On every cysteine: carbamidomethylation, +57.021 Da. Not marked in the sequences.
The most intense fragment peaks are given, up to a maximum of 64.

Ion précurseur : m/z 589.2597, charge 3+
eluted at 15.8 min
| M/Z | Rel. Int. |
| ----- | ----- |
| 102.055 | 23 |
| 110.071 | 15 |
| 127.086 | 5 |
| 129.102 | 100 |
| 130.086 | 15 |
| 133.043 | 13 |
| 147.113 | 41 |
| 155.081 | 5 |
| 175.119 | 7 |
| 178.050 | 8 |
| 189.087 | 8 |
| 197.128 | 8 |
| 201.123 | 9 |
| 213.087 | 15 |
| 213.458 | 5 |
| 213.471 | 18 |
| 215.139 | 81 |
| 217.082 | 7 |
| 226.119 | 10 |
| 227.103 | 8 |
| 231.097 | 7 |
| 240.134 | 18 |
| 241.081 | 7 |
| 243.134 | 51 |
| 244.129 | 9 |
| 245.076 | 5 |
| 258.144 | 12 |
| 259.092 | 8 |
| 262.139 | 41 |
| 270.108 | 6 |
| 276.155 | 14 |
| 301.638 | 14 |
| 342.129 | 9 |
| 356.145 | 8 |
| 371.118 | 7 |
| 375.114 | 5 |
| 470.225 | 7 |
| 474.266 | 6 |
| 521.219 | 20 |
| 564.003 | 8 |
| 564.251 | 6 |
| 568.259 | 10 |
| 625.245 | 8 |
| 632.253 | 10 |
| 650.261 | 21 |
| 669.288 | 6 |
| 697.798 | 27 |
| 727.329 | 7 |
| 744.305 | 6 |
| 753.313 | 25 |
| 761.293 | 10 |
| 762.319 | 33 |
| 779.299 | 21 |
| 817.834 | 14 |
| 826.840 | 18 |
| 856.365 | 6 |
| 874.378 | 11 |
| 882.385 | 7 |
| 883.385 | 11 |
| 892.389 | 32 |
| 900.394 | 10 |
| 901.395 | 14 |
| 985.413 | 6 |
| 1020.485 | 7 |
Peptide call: LEEGSDDKLEEGSDDK [confident]
Mods: none
Elemental formula: C70H112N18O35
Calculated monoisotopic mass: 1764.7537 Da
Backbone bonds with an ion: 13 of 15
Protein match: Alpha-2-antiplasmin isoform X1 (serpinf2.L, A0A1L8HD88)
Location: 113-128
Protein's organism: Xenopus laevis
Precursor neutral mass: 1764.757 Da
Order not fixed by the main ion series: S5-D6, G12-S13
Assigned peaks:
147.113: y1
262.139: y2
189.087: y3^2+
521.219: y5
650.261: y6
779.299: y7
892.389: y8
1020.485: y9
568.259: y10^2+
669.288: y12^2+
697.798: y13^2+
762.319: y14^2+
826.840: y15^2+
243.134: b2
874.378: b8
129.102: y1-18
130.086: y1-17
244.129: y2-18
632.253: y6-18
761.293: y7-18
753.313: y14-18^2+
817.834: y15-18^2+
856.365: b8-18
744.305: b14-17^2+
215.139: a2
883.385: prec^2+
231.097: EE-28 internal
241.081: EE-18 internal
259.092: EE internal
375.114: GSDD internal
102.055: Imm-E

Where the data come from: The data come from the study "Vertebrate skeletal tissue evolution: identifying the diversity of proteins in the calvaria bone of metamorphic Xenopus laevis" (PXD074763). The sample was taken from Xenopus laevis. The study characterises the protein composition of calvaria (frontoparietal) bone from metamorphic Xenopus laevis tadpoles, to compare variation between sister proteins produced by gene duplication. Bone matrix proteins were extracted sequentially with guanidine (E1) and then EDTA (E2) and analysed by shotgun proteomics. Experimental condition: material: calvaria bone (frontoparietal); time: stage NF60 (metamorphic tadpole). Protease used: trypsin. Spectra from Q Exactive HF-X, fragmentation method HCD.